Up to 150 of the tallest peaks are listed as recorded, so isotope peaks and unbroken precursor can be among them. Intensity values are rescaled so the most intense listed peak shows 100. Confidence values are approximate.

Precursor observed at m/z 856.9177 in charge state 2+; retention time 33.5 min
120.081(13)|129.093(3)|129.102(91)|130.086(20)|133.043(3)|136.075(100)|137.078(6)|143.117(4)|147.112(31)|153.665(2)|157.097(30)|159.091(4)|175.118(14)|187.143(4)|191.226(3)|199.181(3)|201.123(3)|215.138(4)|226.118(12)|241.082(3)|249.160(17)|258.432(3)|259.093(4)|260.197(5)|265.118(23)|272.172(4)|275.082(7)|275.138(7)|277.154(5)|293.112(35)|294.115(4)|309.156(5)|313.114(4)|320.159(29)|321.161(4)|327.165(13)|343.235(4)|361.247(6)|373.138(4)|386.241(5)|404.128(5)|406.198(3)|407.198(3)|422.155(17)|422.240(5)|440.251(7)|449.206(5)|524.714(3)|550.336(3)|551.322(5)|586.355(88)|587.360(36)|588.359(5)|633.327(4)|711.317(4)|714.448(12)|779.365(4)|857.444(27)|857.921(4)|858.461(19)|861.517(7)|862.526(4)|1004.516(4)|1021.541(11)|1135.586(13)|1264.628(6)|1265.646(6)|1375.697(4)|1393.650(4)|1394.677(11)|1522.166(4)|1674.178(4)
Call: [+43.0058]-IYEENC[+57.0215]FKPQTIK
Reliability: firm
Chemical formula: C76H117N19O24S; Monoisotopic mass: 1711.8240 Da; Precursor error: -1.8 ppm; Neutral mass: 1711.821 Da; Residues the ladder does not order: P9-Q10
Assigned peaks:
* 147.112 = y1
* 260.197 = y2
* 361.247 = y3
* 586.355 = y5
* 714.448 = y6
* 861.517 = y7
* 1021.541 = y8
* 1135.586 = y9
* 1264.628 = y10
* 157.097 = b1
* 320.159 = b2
* 449.206 = b3
* 130.086 = y1-NH3
* 343.235 = y3-H2O
* 1004.516 = y8-NH3
* 129.102 = a1
* 187.143 = int TI-CO
* 215.138 = int TI
* 226.118 = int PQ
* 241.082 = int EE-H2O
* 259.093 = int EE
* 265.118 = int YE-CO
* 275.082 = int NC[+57.0215]
* 293.112 = int YE
* 309.156 = int PQT-H2O
* 327.165 = int PQT
* 422.155 = int YEE
* 440.251 = int PQTI
* 120.081 = F immonium
* 133.043 = C(cam) immonium
* 136.075 = Y immonium
* 137.078 = Y immonium isotope
* 294.115 = int YE isotope
* 321.161 = b2 isotope
* 587.360 = y5 isotope
* 588.359 = y5 2nd isotope
* 862.526 = y7 isotope

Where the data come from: The sample comes from Homo sapiens. Experimental condition: material: lung tissue; clinical group: lung squamous cell carcinoma tumor; method: label-free LC-MS/MS, Q Exactive, basic reversed-phase fractionation; fraction: bRPLC fraction 01. Fragmentation mode: HCD.